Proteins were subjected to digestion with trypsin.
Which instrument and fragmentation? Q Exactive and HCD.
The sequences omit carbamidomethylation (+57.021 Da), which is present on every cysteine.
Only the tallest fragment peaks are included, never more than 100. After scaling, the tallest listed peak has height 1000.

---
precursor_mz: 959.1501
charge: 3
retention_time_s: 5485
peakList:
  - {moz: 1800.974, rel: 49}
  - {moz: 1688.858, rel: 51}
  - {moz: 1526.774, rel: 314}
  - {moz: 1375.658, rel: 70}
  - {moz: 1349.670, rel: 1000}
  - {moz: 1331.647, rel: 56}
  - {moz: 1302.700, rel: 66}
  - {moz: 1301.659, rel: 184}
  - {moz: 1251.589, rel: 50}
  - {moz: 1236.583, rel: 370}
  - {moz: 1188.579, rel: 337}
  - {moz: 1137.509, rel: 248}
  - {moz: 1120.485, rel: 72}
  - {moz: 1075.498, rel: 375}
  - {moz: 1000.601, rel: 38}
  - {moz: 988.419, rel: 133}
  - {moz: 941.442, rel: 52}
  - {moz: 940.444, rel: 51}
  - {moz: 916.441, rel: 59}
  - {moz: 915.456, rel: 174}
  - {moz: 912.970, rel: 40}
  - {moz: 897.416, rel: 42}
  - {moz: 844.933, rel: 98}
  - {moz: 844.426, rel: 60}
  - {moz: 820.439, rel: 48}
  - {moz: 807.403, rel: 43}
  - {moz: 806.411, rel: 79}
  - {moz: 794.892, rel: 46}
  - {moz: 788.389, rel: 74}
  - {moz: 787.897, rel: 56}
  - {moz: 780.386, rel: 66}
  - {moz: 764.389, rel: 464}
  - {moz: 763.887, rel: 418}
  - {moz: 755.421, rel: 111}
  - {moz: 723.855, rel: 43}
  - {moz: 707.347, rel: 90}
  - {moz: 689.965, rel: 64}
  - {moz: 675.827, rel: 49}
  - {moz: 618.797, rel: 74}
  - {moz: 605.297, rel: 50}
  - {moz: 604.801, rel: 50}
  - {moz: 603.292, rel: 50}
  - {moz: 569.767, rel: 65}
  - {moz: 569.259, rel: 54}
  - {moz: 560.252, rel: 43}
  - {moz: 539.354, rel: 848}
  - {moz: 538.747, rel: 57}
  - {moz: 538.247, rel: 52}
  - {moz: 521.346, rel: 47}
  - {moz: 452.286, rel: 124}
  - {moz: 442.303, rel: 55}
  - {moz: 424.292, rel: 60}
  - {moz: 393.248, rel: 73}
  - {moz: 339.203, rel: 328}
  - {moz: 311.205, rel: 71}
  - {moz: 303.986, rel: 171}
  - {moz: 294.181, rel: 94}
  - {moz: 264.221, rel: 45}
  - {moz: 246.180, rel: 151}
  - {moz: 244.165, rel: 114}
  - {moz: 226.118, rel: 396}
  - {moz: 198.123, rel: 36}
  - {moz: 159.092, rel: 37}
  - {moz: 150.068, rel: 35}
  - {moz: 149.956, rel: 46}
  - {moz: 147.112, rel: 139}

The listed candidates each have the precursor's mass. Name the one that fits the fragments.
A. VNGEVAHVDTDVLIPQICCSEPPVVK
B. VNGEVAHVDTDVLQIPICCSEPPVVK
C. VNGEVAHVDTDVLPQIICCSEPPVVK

C.

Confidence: very strong, 99%
Explained peaks:
mz,ion
147.112,y1
198.123,int(PQ-CO)
226.118,int(PQ)
246.180,y2
294.181,int(PPV)
339.203,int(LPQ)
393.248,int(PPVV)
424.292,y4-H2O
442.303,y4
452.286,int(LPQI)
538.247,y9++
538.747,y9++ iso1
539.354,y5
560.252,b11-H2O++
569.259,b11++
618.797,b12++
707.347,b7
723.855,b14++
755.421,y7
763.887,y13++
764.389,y13++ iso1
787.897,b15++
788.389,b8-H2O
806.411,b8
820.439,y14++
844.426,b16++
844.933,b16++ iso1
915.456,y8
1075.498,y9
1120.485,b11-NH3
1137.509,b11
1188.579,y10
1236.583,b12
1301.659,y11
1331.647,y24++
1349.670,b13
1526.774,y13
1800.974,b17